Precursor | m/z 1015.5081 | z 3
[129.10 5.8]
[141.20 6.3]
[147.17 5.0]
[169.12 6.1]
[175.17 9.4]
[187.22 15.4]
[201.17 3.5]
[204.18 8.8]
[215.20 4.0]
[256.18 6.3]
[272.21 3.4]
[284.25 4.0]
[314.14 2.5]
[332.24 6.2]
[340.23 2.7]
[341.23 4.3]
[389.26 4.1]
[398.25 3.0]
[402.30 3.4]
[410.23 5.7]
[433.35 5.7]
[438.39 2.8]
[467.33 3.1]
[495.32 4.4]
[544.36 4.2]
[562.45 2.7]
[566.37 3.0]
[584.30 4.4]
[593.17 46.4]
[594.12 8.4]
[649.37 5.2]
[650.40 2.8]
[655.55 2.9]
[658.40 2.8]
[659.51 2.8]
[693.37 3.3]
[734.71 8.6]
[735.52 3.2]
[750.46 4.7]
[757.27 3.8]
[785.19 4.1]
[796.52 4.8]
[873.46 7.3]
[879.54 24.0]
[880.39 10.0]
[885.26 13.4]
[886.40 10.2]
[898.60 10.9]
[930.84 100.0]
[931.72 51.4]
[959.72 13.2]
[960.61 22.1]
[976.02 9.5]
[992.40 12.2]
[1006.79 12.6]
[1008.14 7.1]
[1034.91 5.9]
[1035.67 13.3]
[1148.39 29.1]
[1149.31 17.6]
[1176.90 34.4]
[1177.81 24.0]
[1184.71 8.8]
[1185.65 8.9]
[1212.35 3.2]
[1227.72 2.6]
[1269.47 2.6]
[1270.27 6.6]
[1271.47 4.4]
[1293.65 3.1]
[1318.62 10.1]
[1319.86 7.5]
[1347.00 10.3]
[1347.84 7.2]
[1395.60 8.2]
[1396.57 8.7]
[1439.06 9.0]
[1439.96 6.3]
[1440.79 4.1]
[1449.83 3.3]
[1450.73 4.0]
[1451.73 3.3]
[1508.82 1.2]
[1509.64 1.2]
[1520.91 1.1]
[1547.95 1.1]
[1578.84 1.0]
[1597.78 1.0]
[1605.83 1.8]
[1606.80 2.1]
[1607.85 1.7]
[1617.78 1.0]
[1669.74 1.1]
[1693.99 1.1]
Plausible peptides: {"APSPGPWGPEGGADSLTPADPTREGLAATLR": "confident, 99%"}
Mods: none | Molecular formula: C132H206N38O45 | Error: +0.8 ppm | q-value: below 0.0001 | Taxon: Mus musculus | Observed mass: 3043.502 Da | Order taken from the database: A1-P2, P6-W7, P9-G11, G12-D14, S15-T17, P18-D20, T22-A28, T29-L30
Marked peaks: y1 (175.17), y3 (389.26), y10^2+ (544.36), y11 (1184.71), y11^2+ (593.17), y14^2+ (734.71), y17^2+ (885.26), y20^2+ (1006.79), y23^2+ (1148.39), y24^2+ (1176.90), y26^2+ (1318.62), y26^3+ (879.54), y27^2+ (1347.00), y28^2+ (1395.60), y29^2+ (1439.06), y29^3+ (959.72), b2 (169.12), b3 (256.18), b5 (410.23), b7 (693.37), b8 (750.46), y14-H2O (1449.83), y14-NH3 (1450.73), a2 (141.20), b20^2+ or y28^3+ (930.84), y14-NH3 M+1 (1451.73)

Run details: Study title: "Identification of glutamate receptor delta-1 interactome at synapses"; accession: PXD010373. The sample was sourced from Mus musculus. The sample: strain: Swiss; material: brain synaptic membrane fraction; time: postnatal day 15; extract: immunoprecipitation, on-bead tryptic digest. The digesting enzyme was trypsin. The spectra come from Orbitrap Fusion Lumos, and fragmentation was by HCD. Low-resolution MS/MS; allow 0.5 m/z on fragment masses.